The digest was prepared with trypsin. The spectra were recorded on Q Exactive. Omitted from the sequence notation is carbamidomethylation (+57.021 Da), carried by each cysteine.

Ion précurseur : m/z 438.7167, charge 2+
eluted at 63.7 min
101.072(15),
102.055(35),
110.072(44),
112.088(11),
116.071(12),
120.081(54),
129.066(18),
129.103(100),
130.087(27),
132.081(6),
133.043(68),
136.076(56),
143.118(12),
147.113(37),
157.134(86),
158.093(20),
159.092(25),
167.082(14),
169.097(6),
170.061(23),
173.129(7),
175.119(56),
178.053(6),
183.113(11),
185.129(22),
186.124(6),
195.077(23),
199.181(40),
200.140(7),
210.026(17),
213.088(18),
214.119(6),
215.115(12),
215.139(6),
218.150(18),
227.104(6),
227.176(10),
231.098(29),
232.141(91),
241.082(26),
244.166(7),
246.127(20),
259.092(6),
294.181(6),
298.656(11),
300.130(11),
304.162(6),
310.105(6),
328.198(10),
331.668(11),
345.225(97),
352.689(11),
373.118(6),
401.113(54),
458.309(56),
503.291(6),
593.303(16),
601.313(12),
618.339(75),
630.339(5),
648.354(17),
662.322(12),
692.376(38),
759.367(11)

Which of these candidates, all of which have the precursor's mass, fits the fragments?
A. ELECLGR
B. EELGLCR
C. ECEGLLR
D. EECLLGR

The answer is D.

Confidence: almost certain
Explained peaks: y3 at 345.225, y2 at 232.141, y5 at 618.339, immonium C(cam) at 133.043, y4 at 458.309, y1 at 175.119, b3-18 at 401.113, a1 at 102.055, a2 at 231.098, b2-18 at 241.082, y1-17 at 158.093, y5-17 at 601.313, y2-17 at 215.115, immonium R-17 at 112.088, y3-17 at 328.198, b2 at 259.092